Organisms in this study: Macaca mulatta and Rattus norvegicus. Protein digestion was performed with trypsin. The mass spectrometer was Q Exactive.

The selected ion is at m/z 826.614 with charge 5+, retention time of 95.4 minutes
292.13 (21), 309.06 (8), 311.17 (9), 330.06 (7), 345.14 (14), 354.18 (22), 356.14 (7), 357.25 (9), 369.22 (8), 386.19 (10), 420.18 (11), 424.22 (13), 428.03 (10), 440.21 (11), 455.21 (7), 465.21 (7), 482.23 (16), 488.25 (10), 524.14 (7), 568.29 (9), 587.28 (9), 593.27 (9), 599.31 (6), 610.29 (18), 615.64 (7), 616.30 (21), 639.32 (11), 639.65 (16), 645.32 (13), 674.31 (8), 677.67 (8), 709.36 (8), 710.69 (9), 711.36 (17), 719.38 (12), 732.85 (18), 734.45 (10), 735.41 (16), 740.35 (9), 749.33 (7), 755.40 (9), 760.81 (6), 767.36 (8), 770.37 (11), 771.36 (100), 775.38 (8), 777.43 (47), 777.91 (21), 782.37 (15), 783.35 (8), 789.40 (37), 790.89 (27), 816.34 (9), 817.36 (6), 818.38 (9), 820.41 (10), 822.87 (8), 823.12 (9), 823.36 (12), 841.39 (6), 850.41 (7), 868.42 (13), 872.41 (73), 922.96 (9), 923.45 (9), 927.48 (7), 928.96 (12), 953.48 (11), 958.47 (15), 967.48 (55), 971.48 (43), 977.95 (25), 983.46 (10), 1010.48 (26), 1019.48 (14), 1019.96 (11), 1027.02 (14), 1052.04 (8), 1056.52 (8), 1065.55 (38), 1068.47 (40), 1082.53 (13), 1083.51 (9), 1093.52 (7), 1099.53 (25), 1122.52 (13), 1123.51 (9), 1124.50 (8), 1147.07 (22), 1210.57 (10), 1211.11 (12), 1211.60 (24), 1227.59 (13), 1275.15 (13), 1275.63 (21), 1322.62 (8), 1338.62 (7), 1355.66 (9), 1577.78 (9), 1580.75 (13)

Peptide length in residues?
36 residues long.

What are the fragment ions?
ion	m/z
internal YQ	292.13
internal QQP	354.18
y7^2	386.19
internal YQQ	420.18
y4	424.22
internal QQQP	482.23
internal PVYQ	488.25
y5	587.28
internal PQQQQ	610.29
internal PVYQQ	616.30
b17^3	645.32
y6	674.31
b18^3	677.67
internal PQQQQV	709.36
b19^3	710.69
b12^2	732.85
y7	771.36
y14-17^2	782.37
b13^2	789.40
y14^2	790.89
b22^3	850.41
b7	868.42
y8	872.41
b16-18^2	922.96
b16-17^2	923.45
y9-18	953.48
b17-18^2	958.47
b17^2	967.48
y9	971.48
b19-18^2	1056.52
b19^2	1065.55
y10-17	1082.53
b9	1093.52
y10	1099.53
b20^2	1147.07
y11-17	1210.57
b21^2	1211.11
b21^2 iso1	1211.60
y11	1227.59
b22^2	1275.15
y12-17	1338.62
y12	1355.66
b13	1577.78
y14	1580.75

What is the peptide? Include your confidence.
RPTEQQQPQPHHIPTSAPVYQQPQQQQVTPSYGGYK
Reliability: 99%
Lower-ranked matches: n/a

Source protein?
LIM and SH3 domain protein 1 (Lasp1, Q99MZ8, Rattus norvegicus), residues 154 to 189.

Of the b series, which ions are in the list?
b7, b9, b12, b13, b17, b18, b19, b20, b21 and b22.